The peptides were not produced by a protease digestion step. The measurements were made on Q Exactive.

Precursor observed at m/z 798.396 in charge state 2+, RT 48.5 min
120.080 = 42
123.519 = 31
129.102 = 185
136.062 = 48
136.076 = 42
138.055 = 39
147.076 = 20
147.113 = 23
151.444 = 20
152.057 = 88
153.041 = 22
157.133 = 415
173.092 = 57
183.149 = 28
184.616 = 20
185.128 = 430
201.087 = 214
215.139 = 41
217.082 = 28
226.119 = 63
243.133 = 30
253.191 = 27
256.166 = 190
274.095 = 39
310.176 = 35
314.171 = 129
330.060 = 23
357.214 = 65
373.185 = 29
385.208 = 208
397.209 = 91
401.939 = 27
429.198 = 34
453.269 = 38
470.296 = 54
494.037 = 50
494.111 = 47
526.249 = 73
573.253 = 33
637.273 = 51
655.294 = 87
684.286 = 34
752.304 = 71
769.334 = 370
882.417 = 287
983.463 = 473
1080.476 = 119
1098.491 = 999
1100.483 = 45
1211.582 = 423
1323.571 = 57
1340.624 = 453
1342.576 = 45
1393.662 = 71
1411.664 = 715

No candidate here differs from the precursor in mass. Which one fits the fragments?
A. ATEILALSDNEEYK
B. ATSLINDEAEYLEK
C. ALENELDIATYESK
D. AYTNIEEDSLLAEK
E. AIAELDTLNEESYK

Answer: E

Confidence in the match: near certain, 99%
Ion assignments: y9 at 1098.491 | y12 at 1411.664 | y8 at 983.463 | y11 at 1340.624 | b2 at 185.128 | y10 at 1211.582 | a2 at 157.133 | y6 at 769.334 | y7 at 882.417 | int AE at 201.087 | b4 at 385.208 | b3 at 256.166 | y1-H2O at 129.102 | int IAE at 314.171 | y9-H2O at 1080.476 | y3 at 397.209 | y5 at 655.294 | y4 at 526.249 | y6-NH3 at 752.304 | y12-H2O at 1393.662 | a4 at 357.214 | int AE-CO at 173.092 | y5-H2O at 637.273 | imm Y at 136.076 | int TL at 215.139 | y2 at 310.176 | int AELD at 429.198 | int EL at 243.133 | int DT at 217.082 | y1 at 147.113